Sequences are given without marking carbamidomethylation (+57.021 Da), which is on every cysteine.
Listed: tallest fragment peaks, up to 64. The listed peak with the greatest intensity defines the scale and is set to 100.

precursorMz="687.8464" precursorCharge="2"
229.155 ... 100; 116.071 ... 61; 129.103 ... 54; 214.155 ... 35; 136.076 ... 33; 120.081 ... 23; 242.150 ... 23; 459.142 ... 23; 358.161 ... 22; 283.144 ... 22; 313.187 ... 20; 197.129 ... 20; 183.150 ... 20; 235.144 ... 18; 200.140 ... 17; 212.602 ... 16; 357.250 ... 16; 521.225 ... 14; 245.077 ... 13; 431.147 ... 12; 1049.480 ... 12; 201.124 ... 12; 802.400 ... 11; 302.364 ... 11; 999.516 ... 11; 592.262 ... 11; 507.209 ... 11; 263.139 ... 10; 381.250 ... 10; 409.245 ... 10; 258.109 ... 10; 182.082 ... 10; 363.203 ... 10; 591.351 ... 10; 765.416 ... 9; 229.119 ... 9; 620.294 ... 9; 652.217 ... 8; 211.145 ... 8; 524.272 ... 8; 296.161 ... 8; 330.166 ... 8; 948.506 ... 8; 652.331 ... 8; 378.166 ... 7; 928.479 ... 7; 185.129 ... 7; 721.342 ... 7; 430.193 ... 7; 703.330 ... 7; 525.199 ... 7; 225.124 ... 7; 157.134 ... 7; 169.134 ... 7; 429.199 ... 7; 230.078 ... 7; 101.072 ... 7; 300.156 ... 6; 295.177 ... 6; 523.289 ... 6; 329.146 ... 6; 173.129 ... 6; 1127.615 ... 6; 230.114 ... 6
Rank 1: VYDEITVDNPIP (confidence 99%)
Chemical formula: C62H95N13O22; Theoretical neutral mass: 1373.6715 Da; Bond coverage: 8 of 11; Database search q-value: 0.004; Cleavage: one end was not made by the enzyme
Peak assignments: y(1) = 116.071 | y(2) = 229.155 | b(2) = 263.139 | b(3) = 378.166 | b(4) = 507.209 | b(5) = 620.294 | b(6) = 721.342 | b(9) = 1049.480 | y(2)-H2O = 211.145 | b(6)-H2O = 703.330 | b(7)-H2O = 802.400 | a(2) = 235.144 | internal-VDN = 329.146 | internal-DEI = 358.161 | internal-TVDN = 430.193 | internal-YDEI = 521.225 | imm. Y = 136.076

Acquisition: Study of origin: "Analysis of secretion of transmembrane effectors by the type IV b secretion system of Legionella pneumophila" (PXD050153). The biological source of the sample is Legionella pneumophila. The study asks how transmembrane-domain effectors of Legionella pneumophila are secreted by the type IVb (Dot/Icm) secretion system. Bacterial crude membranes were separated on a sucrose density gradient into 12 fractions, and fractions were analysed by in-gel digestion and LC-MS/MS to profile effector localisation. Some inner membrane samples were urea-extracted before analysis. The enzyme used for digestion was trypsin. Fragmentation by HCD; spectra measured on Q Exactive.